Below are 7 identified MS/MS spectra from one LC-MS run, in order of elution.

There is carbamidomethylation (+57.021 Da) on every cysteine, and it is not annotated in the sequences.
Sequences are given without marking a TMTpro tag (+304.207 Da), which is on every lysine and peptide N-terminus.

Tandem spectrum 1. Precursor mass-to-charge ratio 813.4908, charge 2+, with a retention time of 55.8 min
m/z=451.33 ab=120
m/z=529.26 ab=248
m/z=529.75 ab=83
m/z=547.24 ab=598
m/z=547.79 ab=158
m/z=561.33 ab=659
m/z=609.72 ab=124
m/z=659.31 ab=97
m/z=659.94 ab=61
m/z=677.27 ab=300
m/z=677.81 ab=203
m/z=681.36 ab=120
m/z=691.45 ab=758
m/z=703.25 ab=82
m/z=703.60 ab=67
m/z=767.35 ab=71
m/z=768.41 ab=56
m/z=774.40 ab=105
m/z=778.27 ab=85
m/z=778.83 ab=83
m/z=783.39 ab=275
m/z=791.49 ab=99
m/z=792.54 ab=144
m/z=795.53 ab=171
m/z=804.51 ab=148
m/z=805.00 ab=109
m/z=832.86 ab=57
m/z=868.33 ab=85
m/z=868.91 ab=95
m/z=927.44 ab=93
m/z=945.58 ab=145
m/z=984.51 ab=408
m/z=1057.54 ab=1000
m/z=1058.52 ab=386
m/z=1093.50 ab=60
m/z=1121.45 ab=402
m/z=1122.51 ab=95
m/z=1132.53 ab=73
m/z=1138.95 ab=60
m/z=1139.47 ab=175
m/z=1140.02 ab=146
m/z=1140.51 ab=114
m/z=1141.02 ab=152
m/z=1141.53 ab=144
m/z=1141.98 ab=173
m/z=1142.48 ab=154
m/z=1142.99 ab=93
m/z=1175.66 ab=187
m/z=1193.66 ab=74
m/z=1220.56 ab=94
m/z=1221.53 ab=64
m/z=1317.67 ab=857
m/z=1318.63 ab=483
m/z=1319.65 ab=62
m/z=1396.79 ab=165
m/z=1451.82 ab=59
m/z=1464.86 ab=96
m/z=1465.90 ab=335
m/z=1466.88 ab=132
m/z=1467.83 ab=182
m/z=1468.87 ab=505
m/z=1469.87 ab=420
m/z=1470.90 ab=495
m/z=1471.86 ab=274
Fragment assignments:
mz,ion
451.33,y1
659.31,a3
681.36,y3
792.54,y4-H2O
804.51,precursor-H2O++
927.44,b5-H2O
945.58,b5
1175.66,b7
Call: IRIEETEK
Conf.: 0.85

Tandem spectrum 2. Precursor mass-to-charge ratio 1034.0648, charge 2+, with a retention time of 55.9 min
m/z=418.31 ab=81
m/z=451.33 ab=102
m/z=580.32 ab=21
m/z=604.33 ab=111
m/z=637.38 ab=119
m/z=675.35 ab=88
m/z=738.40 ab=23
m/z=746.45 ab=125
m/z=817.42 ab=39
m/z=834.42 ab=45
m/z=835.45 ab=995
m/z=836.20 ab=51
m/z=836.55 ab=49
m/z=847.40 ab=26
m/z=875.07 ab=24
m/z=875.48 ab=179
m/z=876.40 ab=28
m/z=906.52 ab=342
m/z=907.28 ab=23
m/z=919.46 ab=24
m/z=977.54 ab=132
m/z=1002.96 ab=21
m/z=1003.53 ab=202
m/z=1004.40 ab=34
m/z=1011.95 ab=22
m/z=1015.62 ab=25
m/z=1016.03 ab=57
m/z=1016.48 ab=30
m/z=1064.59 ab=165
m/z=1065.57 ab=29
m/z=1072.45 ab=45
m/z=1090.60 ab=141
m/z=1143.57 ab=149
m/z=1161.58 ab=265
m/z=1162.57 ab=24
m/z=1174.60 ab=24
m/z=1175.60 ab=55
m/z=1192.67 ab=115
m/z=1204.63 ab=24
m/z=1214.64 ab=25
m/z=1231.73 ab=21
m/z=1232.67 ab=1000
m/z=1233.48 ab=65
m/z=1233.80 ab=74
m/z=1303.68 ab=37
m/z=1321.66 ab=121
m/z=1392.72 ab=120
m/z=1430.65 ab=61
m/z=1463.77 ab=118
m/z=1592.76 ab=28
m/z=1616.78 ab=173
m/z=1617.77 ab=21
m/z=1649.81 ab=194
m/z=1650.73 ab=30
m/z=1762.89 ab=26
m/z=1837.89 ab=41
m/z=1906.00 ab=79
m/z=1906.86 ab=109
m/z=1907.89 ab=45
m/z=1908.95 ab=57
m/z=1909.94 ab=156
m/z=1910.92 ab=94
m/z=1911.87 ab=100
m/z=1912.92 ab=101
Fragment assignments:
mz,ion
418.31,b1
451.33,y1
580.32,y2
604.33,b3
637.38,y3
675.35,b4
738.40,y4
746.45,b5
817.42,y5-H2O
835.45,y5
847.40,a6
875.48,b6
876.40,b6 iso1
906.52,y6
977.54,y7
1003.53,b7
1004.40,b7 iso1
1064.59,y8
1065.57,y8 iso1
1072.45,b8-H2O
1090.60,b8
1143.57,b9-H2O
1161.58,b9
1162.57,b9 iso1
1174.60,y9-H2O
1175.60,y9-NH3
1192.67,y9
1204.63,a10
1214.64,b10-H2O
1232.67,b10
1233.48,b10 iso1
1303.68,y10-H2O
1321.66,y10
1392.72,y11
1430.65,b12
1463.77,y12
1592.76,y13
1616.78,b14
1617.77,b14 iso1
1649.81,y14
1650.73,y14 iso1
Call: LGEAAEQSAAPTGEK
Conf.: 0.99

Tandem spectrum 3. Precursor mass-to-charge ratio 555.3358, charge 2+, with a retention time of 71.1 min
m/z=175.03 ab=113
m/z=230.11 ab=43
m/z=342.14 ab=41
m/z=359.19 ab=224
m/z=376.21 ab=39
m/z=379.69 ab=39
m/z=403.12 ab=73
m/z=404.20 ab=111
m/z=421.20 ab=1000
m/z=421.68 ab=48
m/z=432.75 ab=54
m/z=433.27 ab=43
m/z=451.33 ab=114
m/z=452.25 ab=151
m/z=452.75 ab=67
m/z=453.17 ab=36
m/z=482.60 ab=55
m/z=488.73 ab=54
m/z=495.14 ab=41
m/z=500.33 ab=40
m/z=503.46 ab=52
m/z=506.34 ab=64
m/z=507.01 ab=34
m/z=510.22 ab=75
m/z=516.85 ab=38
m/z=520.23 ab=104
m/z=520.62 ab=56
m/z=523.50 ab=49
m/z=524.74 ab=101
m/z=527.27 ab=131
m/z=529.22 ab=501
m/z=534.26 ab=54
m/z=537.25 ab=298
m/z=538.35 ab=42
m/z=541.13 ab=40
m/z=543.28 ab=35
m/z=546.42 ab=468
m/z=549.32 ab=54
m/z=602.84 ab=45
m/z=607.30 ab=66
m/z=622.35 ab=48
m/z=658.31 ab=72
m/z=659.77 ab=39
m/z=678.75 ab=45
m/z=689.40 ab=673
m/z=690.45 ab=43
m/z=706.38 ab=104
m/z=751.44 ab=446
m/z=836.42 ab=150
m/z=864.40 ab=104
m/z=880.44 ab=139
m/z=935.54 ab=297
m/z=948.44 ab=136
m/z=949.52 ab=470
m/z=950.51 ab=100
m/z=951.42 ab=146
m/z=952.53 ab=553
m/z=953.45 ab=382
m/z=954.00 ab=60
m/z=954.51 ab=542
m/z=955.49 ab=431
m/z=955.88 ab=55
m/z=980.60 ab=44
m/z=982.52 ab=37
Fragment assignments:
mz,ion
175.03,y1
342.14,y3-NH3
359.19,y3
452.25,b1
546.42,precursor-H2O++
622.35,b3
658.31,y6
751.44,b4
864.40,b5
935.54,b6
Call: FVAELAR
Conf.: 0.95

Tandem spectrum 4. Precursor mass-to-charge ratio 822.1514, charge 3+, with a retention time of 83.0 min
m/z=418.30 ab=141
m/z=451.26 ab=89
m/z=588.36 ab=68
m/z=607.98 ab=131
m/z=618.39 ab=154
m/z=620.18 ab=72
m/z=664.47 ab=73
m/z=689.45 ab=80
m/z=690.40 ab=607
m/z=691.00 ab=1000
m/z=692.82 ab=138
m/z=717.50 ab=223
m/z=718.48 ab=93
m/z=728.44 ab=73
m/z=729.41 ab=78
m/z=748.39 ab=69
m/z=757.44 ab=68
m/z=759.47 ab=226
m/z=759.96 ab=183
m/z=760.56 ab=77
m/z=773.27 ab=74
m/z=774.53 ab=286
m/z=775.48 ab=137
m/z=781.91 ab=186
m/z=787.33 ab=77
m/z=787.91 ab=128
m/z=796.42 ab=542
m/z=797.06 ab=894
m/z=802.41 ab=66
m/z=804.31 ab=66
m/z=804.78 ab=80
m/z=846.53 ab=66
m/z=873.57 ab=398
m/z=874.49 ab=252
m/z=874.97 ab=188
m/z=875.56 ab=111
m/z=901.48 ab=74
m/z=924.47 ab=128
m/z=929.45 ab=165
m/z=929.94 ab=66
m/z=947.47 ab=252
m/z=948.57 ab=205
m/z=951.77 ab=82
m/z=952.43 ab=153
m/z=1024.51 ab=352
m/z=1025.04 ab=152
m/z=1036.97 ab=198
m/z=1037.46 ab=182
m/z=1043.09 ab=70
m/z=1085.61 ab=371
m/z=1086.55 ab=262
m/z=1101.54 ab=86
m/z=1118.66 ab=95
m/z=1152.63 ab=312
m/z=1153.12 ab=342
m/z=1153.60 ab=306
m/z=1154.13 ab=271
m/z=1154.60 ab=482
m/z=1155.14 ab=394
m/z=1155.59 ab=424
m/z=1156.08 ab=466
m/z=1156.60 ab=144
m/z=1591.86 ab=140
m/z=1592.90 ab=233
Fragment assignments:
mz,ion
418.30,b1
618.39,b3
664.47,y6
689.45,a4
690.40,y10++
717.50,b4
718.48,b4 iso1
748.39,y11++
757.44,b5-NH3
759.47,b9++
774.53,b5
775.48,b5 iso1
787.91,y12-NH3++ or y12-H2O++
796.42,y12++
873.57,b6
874.97,y14++
924.47,y15++
929.45,y9-H2O
947.47,y9
1024.51,y17++
1085.61,b8
1086.55,b8 iso1
1591.86,y12
Call: ITVVGVPDKPGEAASIFR
Conf.: 0.99

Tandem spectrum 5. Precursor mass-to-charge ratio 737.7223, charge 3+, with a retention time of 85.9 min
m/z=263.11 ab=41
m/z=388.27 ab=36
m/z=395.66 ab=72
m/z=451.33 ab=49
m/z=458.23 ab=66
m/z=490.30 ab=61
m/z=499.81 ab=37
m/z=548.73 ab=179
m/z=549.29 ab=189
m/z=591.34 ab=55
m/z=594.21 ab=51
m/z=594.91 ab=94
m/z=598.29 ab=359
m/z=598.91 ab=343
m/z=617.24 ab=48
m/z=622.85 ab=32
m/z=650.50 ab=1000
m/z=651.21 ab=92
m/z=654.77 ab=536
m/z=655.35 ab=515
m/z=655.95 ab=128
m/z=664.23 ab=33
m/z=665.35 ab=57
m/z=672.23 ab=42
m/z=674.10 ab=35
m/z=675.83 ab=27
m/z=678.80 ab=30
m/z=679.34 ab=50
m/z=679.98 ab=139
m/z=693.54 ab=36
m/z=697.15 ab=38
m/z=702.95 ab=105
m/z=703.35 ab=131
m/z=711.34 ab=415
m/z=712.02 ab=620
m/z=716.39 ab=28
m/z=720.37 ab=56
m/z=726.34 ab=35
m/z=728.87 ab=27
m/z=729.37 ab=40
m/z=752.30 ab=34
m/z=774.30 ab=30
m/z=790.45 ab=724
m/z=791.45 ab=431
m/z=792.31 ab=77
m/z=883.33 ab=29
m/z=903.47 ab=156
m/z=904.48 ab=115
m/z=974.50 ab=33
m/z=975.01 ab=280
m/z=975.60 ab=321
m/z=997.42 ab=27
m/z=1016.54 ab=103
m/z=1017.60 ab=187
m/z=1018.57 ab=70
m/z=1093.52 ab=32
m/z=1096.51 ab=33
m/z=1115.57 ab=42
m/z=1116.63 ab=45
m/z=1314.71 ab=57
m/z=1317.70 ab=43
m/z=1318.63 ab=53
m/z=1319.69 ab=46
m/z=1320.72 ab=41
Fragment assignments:
mz,ion
395.66,y7++
490.30,y4-H2O
548.73,b6++
598.29,b7++
654.77,b8++
711.34,b9++
790.45,y7
791.45,y7 iso1
903.47,y8
904.48,y8 iso1
997.42,b5
1016.54,y9
1096.51,b6
1115.57,y10
Call: EQFCQVVLLPQGDFAR
Conf.: 0.99

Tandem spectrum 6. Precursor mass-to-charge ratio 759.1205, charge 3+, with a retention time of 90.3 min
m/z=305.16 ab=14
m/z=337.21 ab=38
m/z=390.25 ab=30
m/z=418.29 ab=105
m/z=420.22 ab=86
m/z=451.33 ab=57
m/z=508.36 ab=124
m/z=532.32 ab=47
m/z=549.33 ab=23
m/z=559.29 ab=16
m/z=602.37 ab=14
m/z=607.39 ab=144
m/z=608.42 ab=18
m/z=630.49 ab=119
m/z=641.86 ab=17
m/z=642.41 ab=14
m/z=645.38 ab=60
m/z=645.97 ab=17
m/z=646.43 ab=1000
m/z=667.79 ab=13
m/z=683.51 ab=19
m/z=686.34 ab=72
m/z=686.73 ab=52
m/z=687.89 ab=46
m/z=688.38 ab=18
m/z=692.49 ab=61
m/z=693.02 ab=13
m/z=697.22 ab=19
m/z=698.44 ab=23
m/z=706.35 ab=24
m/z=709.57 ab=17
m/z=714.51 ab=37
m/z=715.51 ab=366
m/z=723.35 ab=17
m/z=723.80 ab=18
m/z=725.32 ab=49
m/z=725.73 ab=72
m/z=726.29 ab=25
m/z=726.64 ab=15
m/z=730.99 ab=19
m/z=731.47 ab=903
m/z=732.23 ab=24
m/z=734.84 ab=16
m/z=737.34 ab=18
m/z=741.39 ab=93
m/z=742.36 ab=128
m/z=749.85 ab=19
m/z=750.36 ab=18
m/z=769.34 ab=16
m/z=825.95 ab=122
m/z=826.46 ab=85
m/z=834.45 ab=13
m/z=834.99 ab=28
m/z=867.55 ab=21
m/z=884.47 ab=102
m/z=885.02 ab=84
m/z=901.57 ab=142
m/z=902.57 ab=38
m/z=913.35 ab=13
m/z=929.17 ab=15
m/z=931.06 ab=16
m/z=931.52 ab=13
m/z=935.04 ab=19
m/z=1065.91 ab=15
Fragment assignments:
mz,ion
451.33,y1
508.36,y2
532.32,a3
607.39,y3
608.42,y3 iso1
630.49,y10-H2O++
706.35,b11++
825.95,b14-H2O++
834.99,b14++
884.47,b15++
901.57,b6
902.57,b6 iso1
Call: AIAELVPQGVEGSIVGK
Conf.: 0.90

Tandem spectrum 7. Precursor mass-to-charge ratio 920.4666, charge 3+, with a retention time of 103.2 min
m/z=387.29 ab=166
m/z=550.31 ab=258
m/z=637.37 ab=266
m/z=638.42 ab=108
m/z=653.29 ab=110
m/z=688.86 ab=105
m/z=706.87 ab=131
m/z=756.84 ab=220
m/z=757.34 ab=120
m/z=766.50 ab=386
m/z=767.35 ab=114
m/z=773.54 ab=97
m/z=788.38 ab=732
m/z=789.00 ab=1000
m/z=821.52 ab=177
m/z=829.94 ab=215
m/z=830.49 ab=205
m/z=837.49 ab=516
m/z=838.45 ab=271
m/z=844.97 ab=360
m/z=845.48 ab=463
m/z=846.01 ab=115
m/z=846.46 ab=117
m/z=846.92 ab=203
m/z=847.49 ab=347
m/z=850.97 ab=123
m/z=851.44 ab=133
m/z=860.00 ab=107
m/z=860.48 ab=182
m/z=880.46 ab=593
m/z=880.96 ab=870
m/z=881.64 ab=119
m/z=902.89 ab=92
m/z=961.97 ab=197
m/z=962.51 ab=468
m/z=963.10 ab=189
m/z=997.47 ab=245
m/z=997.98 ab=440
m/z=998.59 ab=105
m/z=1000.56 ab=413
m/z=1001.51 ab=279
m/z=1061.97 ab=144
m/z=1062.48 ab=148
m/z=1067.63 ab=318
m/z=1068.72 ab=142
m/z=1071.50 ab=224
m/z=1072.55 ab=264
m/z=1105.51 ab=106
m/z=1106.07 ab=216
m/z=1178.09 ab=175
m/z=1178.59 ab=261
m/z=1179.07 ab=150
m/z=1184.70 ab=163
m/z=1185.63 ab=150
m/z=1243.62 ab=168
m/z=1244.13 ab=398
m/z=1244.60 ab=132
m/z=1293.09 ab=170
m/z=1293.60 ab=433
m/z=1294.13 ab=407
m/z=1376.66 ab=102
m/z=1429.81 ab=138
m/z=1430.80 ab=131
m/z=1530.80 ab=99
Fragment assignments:
mz,ion
387.29,y3
550.31,y4
637.37,y5
638.42,y5 iso1
688.86,b12++
766.50,y6
767.35,y6 iso1
788.38,b14++
837.49,y7
838.45,y7 iso1
844.97,b15++
880.46,b16++
961.97,b17++
997.98,b18++
1000.56,y8
1001.51,y8 iso1
1061.97,b19++
1071.50,y9
1105.51,b20++
1184.70,y10
1185.63,y10 iso1
1243.62,b22++
1293.60,b23++
1376.66,b12
Call: VDAGQASADDAAQALAYAESYLVR
Conf.: 0.90

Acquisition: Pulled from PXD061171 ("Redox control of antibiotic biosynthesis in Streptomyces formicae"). Source species: Streptomyces formicae. Experimental condition: material: whole-cell biomass; medium: SFM agar; time: 5 days growth. Cleaved with trypsin. Data were collected with CID fragmentation on Orbitrap Eclipse. Fragments were measured at unit resolution, so match them within 0.5 m/z.